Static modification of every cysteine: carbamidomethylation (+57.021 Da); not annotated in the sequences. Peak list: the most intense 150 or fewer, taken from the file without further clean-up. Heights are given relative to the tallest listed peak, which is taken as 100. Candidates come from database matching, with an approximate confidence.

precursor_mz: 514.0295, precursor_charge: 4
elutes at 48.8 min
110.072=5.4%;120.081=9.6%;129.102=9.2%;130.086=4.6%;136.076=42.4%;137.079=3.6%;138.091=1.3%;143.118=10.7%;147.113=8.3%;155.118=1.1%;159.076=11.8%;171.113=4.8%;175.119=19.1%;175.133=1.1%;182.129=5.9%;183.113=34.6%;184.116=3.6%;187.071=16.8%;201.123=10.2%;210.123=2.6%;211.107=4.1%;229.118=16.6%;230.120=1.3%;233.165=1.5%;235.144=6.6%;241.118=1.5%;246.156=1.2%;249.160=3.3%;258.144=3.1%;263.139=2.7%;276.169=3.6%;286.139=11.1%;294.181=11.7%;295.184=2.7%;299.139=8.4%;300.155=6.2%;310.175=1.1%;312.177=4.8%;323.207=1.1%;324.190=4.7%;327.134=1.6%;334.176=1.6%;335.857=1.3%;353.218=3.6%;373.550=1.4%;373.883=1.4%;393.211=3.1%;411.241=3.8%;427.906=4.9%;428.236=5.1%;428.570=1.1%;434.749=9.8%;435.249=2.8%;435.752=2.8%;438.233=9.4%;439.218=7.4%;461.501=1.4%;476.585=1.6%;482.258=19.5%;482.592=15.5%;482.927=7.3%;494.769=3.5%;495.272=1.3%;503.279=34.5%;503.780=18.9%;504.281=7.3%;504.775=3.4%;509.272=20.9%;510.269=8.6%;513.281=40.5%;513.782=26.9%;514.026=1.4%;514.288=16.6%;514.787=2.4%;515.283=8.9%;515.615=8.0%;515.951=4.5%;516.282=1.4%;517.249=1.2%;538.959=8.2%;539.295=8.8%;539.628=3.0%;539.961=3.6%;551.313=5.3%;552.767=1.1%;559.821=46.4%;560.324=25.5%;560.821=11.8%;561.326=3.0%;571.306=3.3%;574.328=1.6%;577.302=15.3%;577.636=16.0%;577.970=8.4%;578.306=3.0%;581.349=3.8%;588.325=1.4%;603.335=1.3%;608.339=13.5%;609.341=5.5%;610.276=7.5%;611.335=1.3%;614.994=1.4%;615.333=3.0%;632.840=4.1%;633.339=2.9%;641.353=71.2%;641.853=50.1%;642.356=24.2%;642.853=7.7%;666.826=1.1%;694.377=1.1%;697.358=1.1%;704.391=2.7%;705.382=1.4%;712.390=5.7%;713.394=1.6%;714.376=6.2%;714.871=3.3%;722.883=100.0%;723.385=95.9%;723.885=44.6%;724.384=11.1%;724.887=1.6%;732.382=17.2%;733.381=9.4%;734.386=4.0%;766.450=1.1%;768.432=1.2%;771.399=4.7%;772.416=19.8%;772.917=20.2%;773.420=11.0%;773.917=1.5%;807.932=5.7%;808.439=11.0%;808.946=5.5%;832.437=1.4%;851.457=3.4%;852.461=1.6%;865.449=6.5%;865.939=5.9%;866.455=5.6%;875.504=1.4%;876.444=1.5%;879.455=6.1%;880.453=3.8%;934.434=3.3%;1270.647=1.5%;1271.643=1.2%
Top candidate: [-17.0265]-QVLDAVYYLHRMGIVHR, 90%
Calculated mass: 2052.0727 Da | Mass error: +7.9 ppm | Explained intensity: 75% | From protein: Calcium/calmodulin-dependent protein kinase type 1D (CAMK1D, Q8IU85) | Protein positions: 127-143 | Order taken from the database: Q1-V2, G13-I14
Assignments:
* 110.07 = imm H
* 136.08 = imm Y
* 137.08 = imm Y iso1
* 143.12 = int AV-CO
* 159.08 = int DA-CO
* 171.11 = int AV
* 175.12 = y1
* 183.11 = a2
* 184.12 = a2 iso1
* 187.07 = int DA
* 201.12 = int LD-CO
* 211.11 = b2
* 229.12 = int LD
* 230.12 = int LD iso1
* 235.14 = int VY-CO
* 263.14 = int VY
* 286.14 = int DAV
* 299.14 = int YY-CO
* 300.16 = int LDA
* 312.18 = y2
* 324.19 = b3
* 327.13 = int YY
* 334.18 = int AVY
* 335.86 = y8+++
* 373.55 = y9+++
* 373.88 = y9+++ iso1
* 411.24 = y3
* 427.91 = y10+++
* 428.24 = y10+++ iso1
* 428.57 = y10+++ iso2
* 434.75 = y7++
* 435.25 = y7++ iso1
* 435.75 = y7++ iso2
* 439.22 = b4
* 461.50 = y15++++
* 482.26 = y11+++
* 482.59 = y11+++ iso1
* 482.93 = y11+++ iso2
* 494.77 = y8-NH3++
* 495.27 = y8-NH3++ iso1
* 503.28 = y8++
* 503.78 = y8++ iso1
* 504.28 = y8++ iso2
* 514.03 = p++++
* 538.96 = y13+++
* 539.30 = y13+++ iso1
* 539.63 = y13+++ iso2
* 539.96 = y13+++ iso3
* 551.31 = y9-NH3++
* 559.82 = y9++
* 560.32 = y9++ iso1
* 560.82 = y9++ iso2
* 561.33 = y9++ iso3
* 577.30 = y14+++
* 577.64 = y14+++ iso1
* 577.97 = y14+++ iso2
* 578.31 = y14+++ iso3
* 581.35 = y5
* 614.99 = y15+++
* 615.33 = y15+++ iso1
* 632.84 = y10-NH3++
* 633.34 = y10-NH3++ iso1
* 641.35 = y10++
* 641.85 = y10++ iso1
* 642.36 = y10++ iso2
* 642.85 = y10++ iso3
* 712.39 = y6
* 713.39 = y6 iso1
* 714.38 = y11-NH3++
* 714.87 = y11-NH3++ iso1
* 722.88 = y11++
* 723.39 = y11++ iso1
* 723.89 = y11++ iso2
* 724.38 = y11++ iso3
* 772.42 = y12++
* 772.92 = y12++ iso1
* 773.42 = y12++ iso2
* 773.92 = y12++ iso3
* 807.93 = y13++
* 808.44 = y13++ iso1
* 808.95 = y13++ iso2
* 851.46 = y7-NH3
* 852.46 = y7-NH3 iso1
* 865.45 = y14++

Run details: The material is from Homo sapiens. Proteolysis was carried out with trypsin. Fragmentation used: HCD.